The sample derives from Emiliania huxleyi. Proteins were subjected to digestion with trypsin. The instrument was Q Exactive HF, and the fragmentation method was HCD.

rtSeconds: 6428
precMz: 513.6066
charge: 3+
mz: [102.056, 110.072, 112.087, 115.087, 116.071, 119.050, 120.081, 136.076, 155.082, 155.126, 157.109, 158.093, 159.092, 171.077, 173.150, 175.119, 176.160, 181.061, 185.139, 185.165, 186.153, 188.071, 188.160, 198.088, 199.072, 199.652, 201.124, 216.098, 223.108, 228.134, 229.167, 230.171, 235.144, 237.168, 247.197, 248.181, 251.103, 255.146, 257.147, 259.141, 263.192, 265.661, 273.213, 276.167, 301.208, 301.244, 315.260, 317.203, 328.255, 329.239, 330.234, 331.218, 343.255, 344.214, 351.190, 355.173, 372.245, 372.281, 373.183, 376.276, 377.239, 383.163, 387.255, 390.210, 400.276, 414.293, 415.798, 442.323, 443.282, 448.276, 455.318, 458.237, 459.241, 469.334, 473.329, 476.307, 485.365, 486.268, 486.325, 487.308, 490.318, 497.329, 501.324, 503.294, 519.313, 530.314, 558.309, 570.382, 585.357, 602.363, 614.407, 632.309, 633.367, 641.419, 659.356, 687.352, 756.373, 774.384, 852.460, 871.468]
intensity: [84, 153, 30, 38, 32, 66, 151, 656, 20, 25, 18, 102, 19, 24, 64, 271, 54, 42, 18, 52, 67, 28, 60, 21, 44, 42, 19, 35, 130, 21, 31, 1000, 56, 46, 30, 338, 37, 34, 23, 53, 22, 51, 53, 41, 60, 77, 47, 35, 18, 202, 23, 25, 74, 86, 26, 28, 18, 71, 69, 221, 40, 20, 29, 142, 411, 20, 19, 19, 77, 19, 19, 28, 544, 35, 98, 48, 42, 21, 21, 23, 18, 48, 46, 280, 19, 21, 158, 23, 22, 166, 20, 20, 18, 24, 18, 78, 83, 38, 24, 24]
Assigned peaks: immonium E 102.056, immonium R-NH3 112.087, immonium Y 136.076, y1-H2O 157.109, y1-NH3 158.093, y1 175.119, whole tag 230.171, y2-NH3 259.141, y2 276.167, b1 344.214, y3-NH3 373.183, y3 390.210, b2 459.241, y4-NH3 486.268, y4 503.294, a3 530.314, b3 558.309, y5 602.363, a4 659.356, b4 687.352, b5-H2O 756.373, b5 774.384, y7 852.460
First choice: [TMT6plex]-NDVESYVINTR
Assignment confidence: 0.99
PTMs: a TMT 6/10/11-plex tag on the N-terminus
Theoretical neutral mass: 1537.7939 Da
Error: +2.6 ppm
Bonds covered: 10 of 10
From protein: Uncharacterized protein (EMIHUDRAFT_462358, R1DML5)
Protein positions: 647-657
Organism: Emiliania huxleyi
Observed mass: 1537.798 Da